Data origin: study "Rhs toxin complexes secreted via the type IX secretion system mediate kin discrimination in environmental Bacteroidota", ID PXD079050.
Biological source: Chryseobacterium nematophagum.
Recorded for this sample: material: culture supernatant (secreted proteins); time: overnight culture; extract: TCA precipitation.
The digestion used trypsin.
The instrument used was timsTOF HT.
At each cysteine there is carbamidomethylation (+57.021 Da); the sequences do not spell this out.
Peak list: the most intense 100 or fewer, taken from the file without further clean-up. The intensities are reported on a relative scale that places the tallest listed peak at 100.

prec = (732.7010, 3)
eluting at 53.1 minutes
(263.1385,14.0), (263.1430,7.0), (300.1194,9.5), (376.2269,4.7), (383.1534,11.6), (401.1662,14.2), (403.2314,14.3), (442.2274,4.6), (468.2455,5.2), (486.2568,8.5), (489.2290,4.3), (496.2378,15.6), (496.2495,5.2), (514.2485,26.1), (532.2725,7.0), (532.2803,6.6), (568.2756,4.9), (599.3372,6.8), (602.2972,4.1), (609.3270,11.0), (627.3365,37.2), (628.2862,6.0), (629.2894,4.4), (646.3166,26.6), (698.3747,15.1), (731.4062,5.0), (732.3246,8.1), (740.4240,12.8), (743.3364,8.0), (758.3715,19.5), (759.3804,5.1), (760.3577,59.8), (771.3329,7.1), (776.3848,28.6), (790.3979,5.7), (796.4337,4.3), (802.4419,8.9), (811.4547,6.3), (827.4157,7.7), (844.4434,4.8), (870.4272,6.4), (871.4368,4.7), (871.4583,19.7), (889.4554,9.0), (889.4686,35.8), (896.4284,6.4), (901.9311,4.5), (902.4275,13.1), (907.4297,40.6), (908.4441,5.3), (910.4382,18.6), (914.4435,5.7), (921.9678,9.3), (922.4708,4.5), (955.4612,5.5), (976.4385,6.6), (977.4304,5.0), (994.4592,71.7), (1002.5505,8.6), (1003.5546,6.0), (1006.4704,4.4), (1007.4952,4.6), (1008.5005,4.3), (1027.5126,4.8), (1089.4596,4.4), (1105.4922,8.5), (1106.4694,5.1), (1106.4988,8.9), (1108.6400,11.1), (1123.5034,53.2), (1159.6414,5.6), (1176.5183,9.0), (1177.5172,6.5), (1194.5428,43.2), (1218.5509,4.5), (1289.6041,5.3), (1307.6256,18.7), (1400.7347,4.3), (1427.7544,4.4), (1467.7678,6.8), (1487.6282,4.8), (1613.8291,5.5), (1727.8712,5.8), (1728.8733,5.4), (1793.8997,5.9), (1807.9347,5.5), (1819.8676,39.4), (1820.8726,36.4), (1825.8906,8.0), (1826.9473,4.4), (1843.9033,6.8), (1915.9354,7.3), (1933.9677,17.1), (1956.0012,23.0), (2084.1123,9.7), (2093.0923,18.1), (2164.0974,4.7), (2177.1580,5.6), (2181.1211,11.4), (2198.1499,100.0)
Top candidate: VYLPSDTIIAESFNNEVER
ID confidence: 99%
Modifications: none
Molecular formula: C97H150N24O34
Error: +3.0 ppm
Intensity explained: 50%
Backbone bonds with an ion: 12 of 18
Protein: Phosphoglycerate kinase (pgk, A0A3M7LE31)
Species: Chryseobacterium nematophagum
Ions assigned: 403.2314 (y3) | 532.2725 (y4) | 646.3166 (y5) | 760.3577 (y6) | 907.4297 (y7) | 994.4592 (y8) | 1123.5034 (y9) | 1194.5428 (y10) | 1307.6256 (y11) | 1933.9677 (y17) | 263.1385 (b2) | 376.2269 (b3) | 776.3848 (b7) | 889.4686 (b8) | 1002.5505 (b9) | 743.3364 (y6-NH3) | 1105.4922 (y9-H2O) | 1106.4694 (y9-NH3) | 1289.6041 (y11-H2O) | 901.9311 (y16-H2O++) | 902.4275 (y16-NH3++) | 1915.9354 (y17-H2O) | 758.3715 (b7-H2O) | 871.4583 (b8-H2O) | 300.1194 (int PSD) | 401.1662 (int PSDT) | 514.2485 (int PSDTI) | 627.3365 (int PSDTII) | 759.3804 (b7-H2O isotope) | 1003.5546 (b9 isotope) | 1106.4988 (y9-H2O isotope)